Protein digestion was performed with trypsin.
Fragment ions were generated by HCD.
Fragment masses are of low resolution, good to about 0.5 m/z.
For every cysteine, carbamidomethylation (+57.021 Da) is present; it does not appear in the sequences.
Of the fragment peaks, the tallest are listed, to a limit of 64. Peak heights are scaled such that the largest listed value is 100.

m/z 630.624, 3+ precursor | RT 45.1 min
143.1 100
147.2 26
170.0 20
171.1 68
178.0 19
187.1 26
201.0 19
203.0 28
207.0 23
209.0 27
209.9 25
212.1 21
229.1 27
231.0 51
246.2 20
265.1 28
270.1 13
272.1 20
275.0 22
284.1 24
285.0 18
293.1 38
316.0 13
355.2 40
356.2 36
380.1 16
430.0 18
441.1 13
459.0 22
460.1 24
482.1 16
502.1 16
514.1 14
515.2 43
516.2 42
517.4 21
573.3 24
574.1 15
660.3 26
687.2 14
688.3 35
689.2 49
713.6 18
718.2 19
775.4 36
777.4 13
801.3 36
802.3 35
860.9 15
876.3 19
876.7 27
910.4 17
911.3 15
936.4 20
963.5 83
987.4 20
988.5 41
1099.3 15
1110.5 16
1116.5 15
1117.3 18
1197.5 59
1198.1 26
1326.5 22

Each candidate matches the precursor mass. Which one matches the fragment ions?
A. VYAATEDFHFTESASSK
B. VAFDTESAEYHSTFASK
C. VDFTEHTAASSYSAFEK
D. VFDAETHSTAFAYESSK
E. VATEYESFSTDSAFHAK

E, namely VATEYESFSTDSAFHAK. Match counts for b and y ions: 3 for A, 4 for B, 4 for C, 3 for D and 16 for E.

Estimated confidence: 0.99
Labelled peaks: y1 = 147.2; y3 = 355.2; y5 = 573.3; y6 = 660.3; y7 = 775.4; y8^3 = 293.1; y9 = 963.5; y10 = 1110.5; y11 = 1197.5; y12 = 1326.5; y15^2 = 860.9; b2 = 171.1; b3 = 272.1; a2 = 143.1